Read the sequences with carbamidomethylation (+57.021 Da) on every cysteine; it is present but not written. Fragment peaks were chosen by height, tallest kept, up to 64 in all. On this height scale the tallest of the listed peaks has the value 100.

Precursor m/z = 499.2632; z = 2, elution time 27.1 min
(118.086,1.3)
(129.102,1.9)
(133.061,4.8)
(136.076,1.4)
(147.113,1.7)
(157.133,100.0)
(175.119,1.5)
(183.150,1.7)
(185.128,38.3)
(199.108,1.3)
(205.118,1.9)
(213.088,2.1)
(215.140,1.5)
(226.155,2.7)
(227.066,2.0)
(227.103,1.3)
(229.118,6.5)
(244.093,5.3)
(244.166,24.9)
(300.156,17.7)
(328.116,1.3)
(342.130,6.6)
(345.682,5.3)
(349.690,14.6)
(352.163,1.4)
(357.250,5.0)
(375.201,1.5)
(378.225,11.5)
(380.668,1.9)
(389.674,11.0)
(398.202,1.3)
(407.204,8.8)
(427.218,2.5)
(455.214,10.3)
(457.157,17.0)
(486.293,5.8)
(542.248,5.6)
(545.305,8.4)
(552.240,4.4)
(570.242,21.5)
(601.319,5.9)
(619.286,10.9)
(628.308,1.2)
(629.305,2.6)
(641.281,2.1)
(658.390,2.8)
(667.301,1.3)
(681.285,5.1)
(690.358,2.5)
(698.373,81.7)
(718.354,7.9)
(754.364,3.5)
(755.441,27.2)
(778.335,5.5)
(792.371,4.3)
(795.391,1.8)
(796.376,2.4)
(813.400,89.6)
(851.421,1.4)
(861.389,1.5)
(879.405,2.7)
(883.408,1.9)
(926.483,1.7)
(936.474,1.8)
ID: AIDPDEIPK [0.99]
Modified residues: none | Chemical formula: C44H72N10O16 | Monoisotopic mass: 996.5128 Da | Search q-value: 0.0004 | Protein match: Glycerol-3-phosphate responsive antiterminator (FEAC_21430, A0A0D8FV75) | Taxon: Ferrimicrobium acidiphilum | Measured neutral mass: 996.512 Da | Cleavage: one end was not made by the enzyme | Residues the ladder does not order: none
Fragment annotation: y1 = 147.11, y2 = 244.17, y3 = 357.25, y4 = 486.29, y5 = 601.32, y6 = 698.37, y6++ = 349.69, y7 = 813.40, y7++ = 407.20, y8 = 926.48, b2 = 185.13, b3 = 300.16, b6 = 641.28, b7 = 754.36, b8 = 851.42, y1-H2O = 129.10, y2-H2O = 226.16, y7-H2O = 795.39, y7-NH3 = 796.38, y7-H2O++ = 398.20, a2 = 157.13, internal DP = 213.09, internal ID = 229.12, internal DPD = 328.12, internal PDE = 342.13, internal PDEI = 455.21, internal DPDE = 457.16

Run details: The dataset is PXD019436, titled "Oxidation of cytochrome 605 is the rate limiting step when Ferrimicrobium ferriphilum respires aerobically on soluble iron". Source organism: Ferrimicrobium acidiphilum DSM 19497. Sample details: strain: DSM 19497; material: cells. The digestion used trypsin. Instrument: Orbitrap Fusion; fragmentation: HCD.